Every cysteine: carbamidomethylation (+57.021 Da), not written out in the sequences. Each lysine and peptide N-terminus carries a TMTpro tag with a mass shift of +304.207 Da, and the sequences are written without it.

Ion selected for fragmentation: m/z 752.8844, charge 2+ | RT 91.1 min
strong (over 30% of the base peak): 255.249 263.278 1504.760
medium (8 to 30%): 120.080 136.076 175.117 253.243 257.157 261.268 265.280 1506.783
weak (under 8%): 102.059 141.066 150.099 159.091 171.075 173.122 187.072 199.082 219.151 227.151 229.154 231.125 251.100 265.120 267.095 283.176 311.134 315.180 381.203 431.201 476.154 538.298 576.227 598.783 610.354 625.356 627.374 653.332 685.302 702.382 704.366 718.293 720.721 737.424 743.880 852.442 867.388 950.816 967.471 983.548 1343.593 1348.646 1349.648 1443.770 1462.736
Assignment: GEFVDDYTVR (55%) / anything else (45%)
Fragment matches: 120.080 imm F, 136.076 imm Y, 175.117 y1, 257.157 y2-NH3, 538.298 y4, 610.354 a3, 653.332 y5, 737.424 b4, 743.880 precursor-H2O++, 852.442 b5, 967.471 b6, 1504.760 precursor

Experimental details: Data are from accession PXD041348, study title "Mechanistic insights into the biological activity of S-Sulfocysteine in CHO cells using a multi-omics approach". The sample analysed here came from Cricetulus griseus. Sample details: run type: fraction series; strain: CHO-K1 GS; material: cells; extract: tryptic peptides, high pH reversed-phase fraction; fraction: fraction 1. Protease used: trypsin. The instrument in this experiment was timsTOF Pro.